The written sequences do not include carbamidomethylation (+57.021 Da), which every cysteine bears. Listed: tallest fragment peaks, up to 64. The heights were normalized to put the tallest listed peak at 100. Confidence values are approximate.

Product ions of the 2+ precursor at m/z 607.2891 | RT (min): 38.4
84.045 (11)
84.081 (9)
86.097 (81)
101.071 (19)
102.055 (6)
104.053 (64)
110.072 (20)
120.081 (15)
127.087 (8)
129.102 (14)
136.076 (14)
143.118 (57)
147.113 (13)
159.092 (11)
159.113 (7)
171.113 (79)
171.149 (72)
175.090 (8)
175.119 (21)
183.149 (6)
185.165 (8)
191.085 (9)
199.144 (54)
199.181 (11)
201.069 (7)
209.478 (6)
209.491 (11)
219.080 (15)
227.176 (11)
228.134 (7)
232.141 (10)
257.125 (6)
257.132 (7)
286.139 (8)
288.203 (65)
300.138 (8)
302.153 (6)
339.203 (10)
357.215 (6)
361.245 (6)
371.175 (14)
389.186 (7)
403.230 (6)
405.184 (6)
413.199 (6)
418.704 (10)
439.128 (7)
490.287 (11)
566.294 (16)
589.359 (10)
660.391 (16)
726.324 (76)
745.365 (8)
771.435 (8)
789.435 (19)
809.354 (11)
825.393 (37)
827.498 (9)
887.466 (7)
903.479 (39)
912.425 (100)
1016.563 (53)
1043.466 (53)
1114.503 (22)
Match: VAMSVCYDLR (confident, 99%)
Calculated monoisotopic mass: 1212.5631 Da | Precursor error: +0.4 ppm | Matched intensity: 56% | Cleavages seen: 9 of 9 | Protein: Carbon-nitrogen hydrolase family protein (nit, Q0KCK5) | Species: Cupriavidus necator | Order taken from the database: none
Fragment ions: 912.425 -> y7, 86.097 -> immonium L/I, 171.113 -> b2, 726.324 -> y5, 288.203 -> y2, 104.053 -> immonium M, 143.118 -> a2, 1043.466 -> y8, 825.393 -> y6, 1114.503 -> y9, 175.119 -> y1, 566.294 -> y4, 219.080 -> int MS, 136.076 -> immonium Y, 371.175 -> b4-H2O, 191.085 -> int MS-CO, 439.128 -> int CYD, 389.186 -> b4, 201.069 -> int MS-H2O, 302.153 -> b3, 413.199 -> y6^2, 403.230 -> y3
Probably mixed in: VVINEAVELTK (2+, m/z 607.85): 147.113 -> y1, 199.144 -> b2, 361.245 -> y3, 490.287 -> y4, 589.359 -> y5, 660.391 -> y6, 789.435 -> y7, 903.479 -> y8, 1016.563 -> y9

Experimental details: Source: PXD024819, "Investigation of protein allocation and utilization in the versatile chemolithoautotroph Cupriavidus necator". The material is from Cupriavidus necator H16. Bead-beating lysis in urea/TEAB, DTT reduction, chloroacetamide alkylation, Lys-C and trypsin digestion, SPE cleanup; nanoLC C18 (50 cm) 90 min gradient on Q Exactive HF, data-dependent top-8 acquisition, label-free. Recorded for this sample: strain: H16 (DSM 428); genome: GCA_000009285.2; material: whole cells; setting: chemostat steady state; medium: minimal medium, ammonium limitation (fructose carbon source); dilution rate: 0.20 per hour. Digest: trypsin. The instrument in this experiment was Q Exactive HF; ions were fragmented by HCD.